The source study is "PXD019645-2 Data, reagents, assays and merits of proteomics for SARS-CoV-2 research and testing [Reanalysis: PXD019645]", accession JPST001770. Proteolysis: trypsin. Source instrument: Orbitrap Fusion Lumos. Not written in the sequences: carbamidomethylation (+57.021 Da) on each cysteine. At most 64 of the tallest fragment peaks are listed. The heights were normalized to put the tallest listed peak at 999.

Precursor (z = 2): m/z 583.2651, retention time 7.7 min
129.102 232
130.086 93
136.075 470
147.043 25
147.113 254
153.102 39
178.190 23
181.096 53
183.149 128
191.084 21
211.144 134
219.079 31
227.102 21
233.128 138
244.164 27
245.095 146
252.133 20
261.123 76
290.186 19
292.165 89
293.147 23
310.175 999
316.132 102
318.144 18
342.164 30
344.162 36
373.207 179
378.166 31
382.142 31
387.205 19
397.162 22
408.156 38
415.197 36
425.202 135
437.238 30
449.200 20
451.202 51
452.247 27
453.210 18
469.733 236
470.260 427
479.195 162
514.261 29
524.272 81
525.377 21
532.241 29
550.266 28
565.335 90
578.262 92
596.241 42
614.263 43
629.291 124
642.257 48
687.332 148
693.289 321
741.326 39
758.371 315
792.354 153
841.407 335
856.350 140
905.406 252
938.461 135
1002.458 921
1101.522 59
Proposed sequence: YPM[Oxidation]AYVDYK
Certainty: near certain
Formula: C55H76N10O16S | Calculated monoisotopic mass: 1164.5161 Da | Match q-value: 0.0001 | Order not fixed by the main ion series: none
Interpreted peaks: 147.113 = y1; 310.175 = y2; 425.202 = y3; 524.272 = y4; 687.332 = y5; 758.371 = y6; 905.406 = y7; 453.210 = y7 2+; 1002.458 = y8; 261.123 = b2; 408.156 = b3; 479.195 = b4; 642.257 = b5; 741.326 = b6; 856.350 = b7; 129.102 = y1-H2O; 130.086 = y1-NH3; 292.165 = y2-H2O; 293.147 = y2-NH3; 841.407 = y7-CH4SO; 938.461 = y8-CH4SO; 344.162 = b3-CH4SO; 415.197 = b4-CH4SO; 578.262 = b5-CH4SO; 792.354 = b7-CH4SO; 233.128 = a2; 451.202 = a4; 614.263 = a5; 191.084 = internal-M[Oxidation]A-CO; 219.079 = internal-M[Oxidation]A; 245.095 = internal-PM[Oxidation]; 316.132 = internal-PM[Oxidation]A; 378.166 = internal-YVD; 382.142 = internal-M[Oxidation]AY; 449.200 = internal-AYVD; 693.289 = internal-PM[Oxidation]AYVD; 136.075 = imm. Y